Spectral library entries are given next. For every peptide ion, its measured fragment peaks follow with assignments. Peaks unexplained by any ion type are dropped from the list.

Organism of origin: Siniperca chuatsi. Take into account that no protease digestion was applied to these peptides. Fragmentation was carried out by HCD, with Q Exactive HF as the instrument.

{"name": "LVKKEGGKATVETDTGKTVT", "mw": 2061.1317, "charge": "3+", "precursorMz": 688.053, "ms2": [[120.066,23,"y1"],[185.165,100,"a2"],[201.123,49,"y2-H2O"],[213.160,32,"b2"],[219.135,24,"y2"],[420.770,22,"b8++"],[456.289,18,"b9++"],[487.285,17,"y5-H2O"],[506.812,31,"b10++"],[556.348,36,"b11++"],[606.348,22,"y6"],[620.866,27,"b12++"],[682.387,32,"parent-NH3+++"],[703.364,15,"y7-H2O"],[721.367,22,"y7"],[728.903,28,"b14++"],[779.428,13,"b15++"],[798.926,13,"b16-H2O++"],[807.938,22,"b16++"],[822.424,20,"y8"],[861.455,16,"y17++"],[871.993,33,"b17++"],[922.505,14,"b18++"],[925.494,12,"y18++"],[951.470,25,"y9"]]}
ID confidence: 0.99